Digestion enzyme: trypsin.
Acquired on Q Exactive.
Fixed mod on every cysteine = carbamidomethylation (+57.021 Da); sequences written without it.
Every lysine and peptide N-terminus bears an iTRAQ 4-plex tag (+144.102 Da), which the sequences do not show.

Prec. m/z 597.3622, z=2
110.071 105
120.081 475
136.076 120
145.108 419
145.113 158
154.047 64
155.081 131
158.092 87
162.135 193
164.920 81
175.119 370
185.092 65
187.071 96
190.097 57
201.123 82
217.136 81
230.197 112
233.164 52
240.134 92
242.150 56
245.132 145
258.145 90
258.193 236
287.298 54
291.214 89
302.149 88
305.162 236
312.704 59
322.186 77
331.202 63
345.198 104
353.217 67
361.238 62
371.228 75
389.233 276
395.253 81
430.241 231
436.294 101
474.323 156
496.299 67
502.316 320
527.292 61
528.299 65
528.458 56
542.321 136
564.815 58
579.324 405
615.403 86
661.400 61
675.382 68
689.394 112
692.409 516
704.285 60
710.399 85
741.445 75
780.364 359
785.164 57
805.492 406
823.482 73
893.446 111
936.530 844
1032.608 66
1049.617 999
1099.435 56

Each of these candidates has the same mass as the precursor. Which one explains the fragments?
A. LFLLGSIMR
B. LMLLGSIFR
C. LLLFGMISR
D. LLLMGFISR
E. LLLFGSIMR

B
Ion types: b and y; matched: 3 for A, 10 for B, 3 for C, 5 for D and 3 for E.

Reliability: very strong
Labelled peaks: 936.530 = y8, 692.409 = y6, 120.081 = immonium F, 145.108 = tag ion, 805.492 = y7, 579.324 = y5, 175.119 = y1, 502.316 = b3, 389.233 = b2, 258.193 = b1, 305.162 = y2-NH3, 474.323 = a3, 245.132 = internal ML, 230.197 = a1, 240.134 = internal LGS-H2O, 258.145 = internal LGS, 158.092 = y1-NH3, 615.403 = b4, 201.123 = internal SI, 217.136 = internal ML-CO, 322.186 = y2, 371.228 = b2-H2O, 741.445 = b6-H2O, 675.382 = y6-NH3, 361.238 = a2